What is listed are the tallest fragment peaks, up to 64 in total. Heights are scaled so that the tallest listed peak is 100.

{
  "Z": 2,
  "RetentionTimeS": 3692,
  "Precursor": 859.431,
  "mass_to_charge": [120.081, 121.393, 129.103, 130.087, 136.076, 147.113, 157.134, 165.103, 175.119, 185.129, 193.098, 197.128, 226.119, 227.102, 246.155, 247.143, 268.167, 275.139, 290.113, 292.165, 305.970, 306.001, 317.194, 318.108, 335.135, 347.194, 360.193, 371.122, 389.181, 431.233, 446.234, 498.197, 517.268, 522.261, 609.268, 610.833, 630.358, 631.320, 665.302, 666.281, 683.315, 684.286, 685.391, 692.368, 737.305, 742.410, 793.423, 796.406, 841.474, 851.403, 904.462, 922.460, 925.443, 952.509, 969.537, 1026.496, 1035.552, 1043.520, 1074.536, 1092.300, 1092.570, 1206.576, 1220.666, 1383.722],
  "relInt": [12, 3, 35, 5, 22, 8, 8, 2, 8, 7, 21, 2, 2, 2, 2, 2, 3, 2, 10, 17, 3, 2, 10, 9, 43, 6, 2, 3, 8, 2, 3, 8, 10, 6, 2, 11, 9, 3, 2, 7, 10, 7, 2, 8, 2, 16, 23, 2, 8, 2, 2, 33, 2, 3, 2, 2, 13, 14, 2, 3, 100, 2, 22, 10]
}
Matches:
  (+57.02)-YNYKGIEYLAEAAR: medium
Neutral mass: 1716.847 Da
Labelled peaks:
ion	m/z
Y immonium	136.076
int LA-CO	157.134
y1	175.119
int LA	185.129
a1	193.098
y2	246.155
int YK	292.165
y3	317.194
b2-NH3	318.108
b2	335.135
y4	446.234
b3	498.197
y5	517.268
b4-NH3	609.268
y11++	610.833
y6	630.358
b5-H2O	665.302
b5-NH3	666.281
b5	683.315
y12++	692.368
y7	793.423
b6	796.406
y8-H2O	904.462
y8	922.460
b7	925.443
y9	1035.552
y10	1092.570
y11	1220.666
y12	1383.722

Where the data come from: The sample comes from Clostridioides difficile 630. Sample details: strain: 630; material: spores; extract: total spore proteins, urea 8 M. The protease here was trypsin. Spectra from Q Exactive HF, fragmentation method HCD.